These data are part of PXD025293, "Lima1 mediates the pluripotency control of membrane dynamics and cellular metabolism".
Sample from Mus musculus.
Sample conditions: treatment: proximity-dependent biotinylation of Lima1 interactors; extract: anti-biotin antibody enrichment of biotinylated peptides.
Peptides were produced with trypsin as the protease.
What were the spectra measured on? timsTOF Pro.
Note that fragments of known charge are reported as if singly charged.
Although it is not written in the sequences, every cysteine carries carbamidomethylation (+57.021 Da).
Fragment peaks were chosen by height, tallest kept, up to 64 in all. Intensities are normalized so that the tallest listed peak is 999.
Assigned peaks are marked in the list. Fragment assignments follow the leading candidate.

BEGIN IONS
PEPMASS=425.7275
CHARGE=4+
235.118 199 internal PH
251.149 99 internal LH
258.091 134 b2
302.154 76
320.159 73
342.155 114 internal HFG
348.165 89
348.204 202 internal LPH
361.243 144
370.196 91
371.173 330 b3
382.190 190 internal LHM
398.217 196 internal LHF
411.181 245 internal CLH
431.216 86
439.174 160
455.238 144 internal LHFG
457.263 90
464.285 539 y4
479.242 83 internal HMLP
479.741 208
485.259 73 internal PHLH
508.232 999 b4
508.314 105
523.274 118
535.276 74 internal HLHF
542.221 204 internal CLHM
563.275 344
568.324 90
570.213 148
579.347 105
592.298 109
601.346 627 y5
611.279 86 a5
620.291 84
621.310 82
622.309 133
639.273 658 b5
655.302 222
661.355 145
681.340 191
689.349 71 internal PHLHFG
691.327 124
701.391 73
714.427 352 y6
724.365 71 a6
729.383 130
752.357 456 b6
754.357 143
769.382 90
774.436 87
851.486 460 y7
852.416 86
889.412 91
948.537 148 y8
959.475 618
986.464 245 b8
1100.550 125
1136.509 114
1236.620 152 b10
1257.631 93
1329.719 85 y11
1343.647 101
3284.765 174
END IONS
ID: PCLHMLPHLHFGLK - 0.99
Elemental formula: C79H122N22O16S2
Error: -2.4 ppm
Matched intensity: 59%
Bonds covered: 9 of 13
Source protein: Lysine--tRNA ligase (Kars1, Q99MN1)
Taxon: Mus musculus
Observed mass: 1698.881 Da
Order not fixed by the main ion series: P1-C2, F11-K14